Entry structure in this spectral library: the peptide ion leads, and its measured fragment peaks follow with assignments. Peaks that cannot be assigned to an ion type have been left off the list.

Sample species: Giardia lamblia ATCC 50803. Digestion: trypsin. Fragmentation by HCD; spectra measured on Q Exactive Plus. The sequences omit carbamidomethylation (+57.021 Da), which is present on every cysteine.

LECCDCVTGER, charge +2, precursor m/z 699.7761
102.06/126 [imm E] | 133.04/693 [imm C(cam)] | 175.12/361 [y1] | 215.14/999 [a2] | 243.13/552 [b2] | 321.07/131 [internal CC] |
361.18/519 [y3] | 403.16/163 [b3] | 436.09/162 [internal CCD] | 462.23/767 [y4] | 561.30/269 [y5] | 569.71/195 [y9-H2O++] |
578.71/489 [y9++] | 721.33/526 [y6] | 836.36/720 [y7] | 996.39/652 [y8] | 1156.42/818 [y9]
Match confidence: high